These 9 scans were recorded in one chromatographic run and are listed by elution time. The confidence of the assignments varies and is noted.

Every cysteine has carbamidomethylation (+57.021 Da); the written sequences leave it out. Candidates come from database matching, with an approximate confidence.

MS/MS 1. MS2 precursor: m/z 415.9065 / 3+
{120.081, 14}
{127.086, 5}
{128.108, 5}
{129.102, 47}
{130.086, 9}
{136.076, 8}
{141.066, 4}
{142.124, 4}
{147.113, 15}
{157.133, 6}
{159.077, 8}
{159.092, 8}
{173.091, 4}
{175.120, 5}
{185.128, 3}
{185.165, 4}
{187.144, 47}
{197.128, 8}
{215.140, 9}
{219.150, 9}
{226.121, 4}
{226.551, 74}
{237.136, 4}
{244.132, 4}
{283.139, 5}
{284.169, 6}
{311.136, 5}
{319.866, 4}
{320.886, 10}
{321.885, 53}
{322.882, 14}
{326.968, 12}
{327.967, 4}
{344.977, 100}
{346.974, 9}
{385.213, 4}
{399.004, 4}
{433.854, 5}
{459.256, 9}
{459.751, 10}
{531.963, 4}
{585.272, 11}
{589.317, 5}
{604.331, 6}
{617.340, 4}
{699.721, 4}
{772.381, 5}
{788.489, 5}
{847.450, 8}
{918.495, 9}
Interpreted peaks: 147.113 is y1 +K; 918.495 is y8; 459.751 is y8 2+; 215.140 is b2 +LT; 129.102 is y1-H2O; 130.086 is y1-NH3; 197.128 is b2-H2O; 187.144 is a2
Leading candidate: LTITNNTELVK - 0.90
Theoretical neutral mass: 1244.6976 Da | Precursor mass error: +0.0 ppm | Explained intensity: 25%

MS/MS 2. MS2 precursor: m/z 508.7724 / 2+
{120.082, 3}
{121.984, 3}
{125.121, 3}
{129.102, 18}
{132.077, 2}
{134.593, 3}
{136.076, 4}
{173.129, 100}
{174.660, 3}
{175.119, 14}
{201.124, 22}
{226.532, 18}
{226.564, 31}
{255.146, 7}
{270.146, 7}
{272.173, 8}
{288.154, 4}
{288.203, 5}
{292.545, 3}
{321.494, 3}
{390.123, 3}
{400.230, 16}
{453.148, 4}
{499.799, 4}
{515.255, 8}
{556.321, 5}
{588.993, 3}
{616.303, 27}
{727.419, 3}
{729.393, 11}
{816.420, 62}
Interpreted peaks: 175.119 is y1 +R; 272.173 is y2 +P; 400.230 is y3 +Q; 515.255 is y4 +D; 616.303 is y5 +T; 729.393 is y6 +I; 816.420 is y7 +S; 201.124 is b2 +SL; 288.154 is b3 +S; 255.146 is y2-NH3; 270.146 is b3-H2O; 173.129 is a2
Leading candidate: SLSITDQPR - 0.99
Theoretical neutral mass: 1015.5298 Da | Precursor mass error: +0.4 ppm | Explained intensity: 71%

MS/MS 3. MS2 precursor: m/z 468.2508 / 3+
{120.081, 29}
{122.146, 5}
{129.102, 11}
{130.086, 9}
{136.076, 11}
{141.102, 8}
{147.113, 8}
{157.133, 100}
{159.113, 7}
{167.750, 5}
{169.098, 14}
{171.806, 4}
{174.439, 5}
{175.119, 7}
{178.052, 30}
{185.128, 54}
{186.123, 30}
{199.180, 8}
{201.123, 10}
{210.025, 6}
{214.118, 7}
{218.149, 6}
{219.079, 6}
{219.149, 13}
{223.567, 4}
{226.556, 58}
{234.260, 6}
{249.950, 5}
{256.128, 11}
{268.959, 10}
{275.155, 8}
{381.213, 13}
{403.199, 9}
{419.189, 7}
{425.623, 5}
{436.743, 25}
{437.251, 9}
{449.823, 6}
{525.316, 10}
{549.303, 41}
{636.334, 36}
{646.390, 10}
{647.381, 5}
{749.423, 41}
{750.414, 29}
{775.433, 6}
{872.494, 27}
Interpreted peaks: 175.119 is y1 +R; 646.390 is y5; 775.433 is y6 +E; 872.494 is y7 +P; 436.743 is y7 2+; 214.118 is b2 +NV; 636.334 is y11-NH3 2+; 186.123 is a2
Leading candidate: NVMSVPETELKR - 0.90
Theoretical neutral mass: 1401.7286 Da | Precursor mass error: +1.4 ppm | Explained intensity: 19%

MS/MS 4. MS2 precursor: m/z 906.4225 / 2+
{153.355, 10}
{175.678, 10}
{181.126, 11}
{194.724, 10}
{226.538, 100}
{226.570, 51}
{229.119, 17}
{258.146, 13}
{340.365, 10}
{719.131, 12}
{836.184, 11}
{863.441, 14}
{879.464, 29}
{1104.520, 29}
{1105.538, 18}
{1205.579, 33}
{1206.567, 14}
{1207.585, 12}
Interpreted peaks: 1104.520 is y10; 1205.579 is y11 +T; 229.119 is b2 +VE; 258.146 is y2-H2O
Leading candidate: VENTYTGPMSDELVEK - 0.60

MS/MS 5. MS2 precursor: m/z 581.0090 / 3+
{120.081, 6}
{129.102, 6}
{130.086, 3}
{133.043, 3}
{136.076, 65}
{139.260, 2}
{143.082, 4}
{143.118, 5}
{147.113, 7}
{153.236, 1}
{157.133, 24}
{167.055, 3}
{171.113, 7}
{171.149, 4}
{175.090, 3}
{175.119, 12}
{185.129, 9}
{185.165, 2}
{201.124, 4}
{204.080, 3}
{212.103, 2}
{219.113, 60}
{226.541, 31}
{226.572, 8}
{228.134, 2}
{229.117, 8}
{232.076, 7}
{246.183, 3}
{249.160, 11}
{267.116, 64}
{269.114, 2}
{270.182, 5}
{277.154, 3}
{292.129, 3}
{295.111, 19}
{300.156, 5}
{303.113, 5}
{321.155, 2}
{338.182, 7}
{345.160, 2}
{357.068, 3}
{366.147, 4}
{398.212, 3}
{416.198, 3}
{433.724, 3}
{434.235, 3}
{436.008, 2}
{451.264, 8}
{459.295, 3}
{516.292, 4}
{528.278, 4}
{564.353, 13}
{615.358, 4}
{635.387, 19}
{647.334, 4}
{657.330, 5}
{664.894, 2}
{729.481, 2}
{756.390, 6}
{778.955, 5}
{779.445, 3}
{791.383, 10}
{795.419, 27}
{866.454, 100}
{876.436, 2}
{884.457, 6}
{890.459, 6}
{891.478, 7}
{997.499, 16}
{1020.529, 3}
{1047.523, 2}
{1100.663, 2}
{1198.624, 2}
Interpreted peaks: 147.113 is y1 +K; 246.183 is y2 +V; 729.481 is y7; 1100.663 is y10 +NEK; 615.358 is y11 2+ +E; 664.894 is y12 2+ +V; 778.955 is y14 2+ +DL; 185.129 is b2 +AI; 300.156 is b3 +D; 129.102 is y1-H2O; 130.086 is y1-NH3; 157.133 is a2
Leading candidate: AIDLVENEKGTVIIVK - 0.90
Theoretical neutral mass: 1740.0033 Da | Precursor mass error: +1.1 ppm | Explained intensity: 10%
Another precursor seems to contribute: YMACALLYR, charge 2, m/z 580.78; its peaks: 175.119 is y1; 295.111 is b2; 338.182 is y2; 366.147 is b3; 451.264 is y3; 564.353 is y4; 635.387 is y5; 795.419 is y6; 866.454 is y7; 997.499 is y8

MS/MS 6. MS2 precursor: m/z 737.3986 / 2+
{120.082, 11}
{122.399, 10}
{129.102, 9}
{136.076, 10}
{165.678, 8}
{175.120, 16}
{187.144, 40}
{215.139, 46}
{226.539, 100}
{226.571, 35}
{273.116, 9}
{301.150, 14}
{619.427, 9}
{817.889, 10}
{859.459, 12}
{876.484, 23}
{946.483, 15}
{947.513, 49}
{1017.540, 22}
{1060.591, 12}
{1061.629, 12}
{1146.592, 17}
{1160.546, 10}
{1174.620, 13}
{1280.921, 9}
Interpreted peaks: 175.120 is y1 +R; 859.459 is y8; 946.483 is y9 +S; 1017.540 is y10 +A; 1146.592 is y11 +E; 215.139 is b2 +TL; 187.144 is a2
Leading candidate: TLLEASASVANLER - 0.90
Theoretical neutral mass: 1472.7835 Da | Precursor mass error: -0.6 ppm | Explained intensity: 32%

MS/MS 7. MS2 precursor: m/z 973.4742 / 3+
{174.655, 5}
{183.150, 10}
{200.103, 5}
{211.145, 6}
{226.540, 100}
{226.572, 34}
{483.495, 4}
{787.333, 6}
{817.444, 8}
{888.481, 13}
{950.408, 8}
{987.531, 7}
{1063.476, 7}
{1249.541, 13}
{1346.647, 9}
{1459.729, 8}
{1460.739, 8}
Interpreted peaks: 817.444 is y8; 888.481 is y9 +A; 987.531 is y10 +V; 1346.647 is y13 +DDE; 1459.729 is y14 +L; 787.333 is b7; 950.408 is b8 +Y; 1063.476 is b9 +L; 1249.541 is b11 +GE; 1460.739 is y14 M+1
Leading candidate: EGHVSNYYLGEPILDDEVAAVQATAEK - 0.90
Theoretical neutral mass: 2917.3981 Da | Precursor mass error: +0.9 ppm | Explained intensity: 35%

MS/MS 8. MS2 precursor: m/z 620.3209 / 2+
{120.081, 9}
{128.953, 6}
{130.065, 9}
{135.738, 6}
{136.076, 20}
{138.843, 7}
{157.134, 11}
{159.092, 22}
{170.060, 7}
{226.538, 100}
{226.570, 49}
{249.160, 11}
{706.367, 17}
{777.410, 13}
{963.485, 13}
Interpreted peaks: 706.367 is y6; 777.410 is y7 +A; 963.485 is y8 +W; 249.160 is a2; 120.081 is imm F; 136.076 is imm Y; 159.092 is imm W
Leading candidate: YLWAGVMPFR - 0.90
Theoretical neutral mass: 1238.6270 Da | Precursor mass error: +0.2 ppm | Explained intensity: 35%

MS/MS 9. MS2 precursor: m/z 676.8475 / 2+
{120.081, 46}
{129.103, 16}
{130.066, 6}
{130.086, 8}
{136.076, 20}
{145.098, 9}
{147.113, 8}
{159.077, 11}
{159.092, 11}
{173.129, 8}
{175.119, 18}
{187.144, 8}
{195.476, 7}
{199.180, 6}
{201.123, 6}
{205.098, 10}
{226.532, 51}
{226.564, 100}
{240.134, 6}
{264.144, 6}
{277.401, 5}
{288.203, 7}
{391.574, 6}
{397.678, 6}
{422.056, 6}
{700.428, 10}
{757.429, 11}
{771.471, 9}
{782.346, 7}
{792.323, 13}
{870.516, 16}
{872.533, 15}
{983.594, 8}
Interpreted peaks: 175.119 is y1 +R; 288.203 is y2 +L; 700.428 is y6; 771.471 is y7 +A; 120.081 is imm F
Leading candidate: SDMFTALDALLR - 0.90
Theoretical neutral mass: 1351.6806 Da | Precursor mass error: -0.1 ppm | Explained intensity: 19%

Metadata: The material is from Fomitopsis pinicola. The protease here was trypsin. Tandem mass spectra were obtained on Orbitrap Exploris 480.